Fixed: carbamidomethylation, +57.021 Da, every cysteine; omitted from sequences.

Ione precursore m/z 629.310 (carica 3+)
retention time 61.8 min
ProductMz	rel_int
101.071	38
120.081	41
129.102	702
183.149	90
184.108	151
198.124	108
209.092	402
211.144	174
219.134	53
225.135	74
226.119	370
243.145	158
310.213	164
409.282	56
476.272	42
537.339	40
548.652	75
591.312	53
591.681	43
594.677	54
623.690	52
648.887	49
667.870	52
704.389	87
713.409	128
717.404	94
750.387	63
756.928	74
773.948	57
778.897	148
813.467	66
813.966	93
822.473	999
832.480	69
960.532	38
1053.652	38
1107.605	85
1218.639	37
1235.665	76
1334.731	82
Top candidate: (ac)-ADTGGGDAVRPVVICDNK
Estimated probability: 0.60
Peak labels: 129.102 is y1-18; 243.145 is y2-18; 750.387 is y14^2+; 778.897 is y15^2+

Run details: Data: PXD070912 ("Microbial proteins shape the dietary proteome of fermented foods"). Experimental condition: material: tempeh; extract: SDS lysate, S-Trap tryptic peptides. The digest was prepared with trypsin. Measured on Orbitrap Exploris 480 (HCD).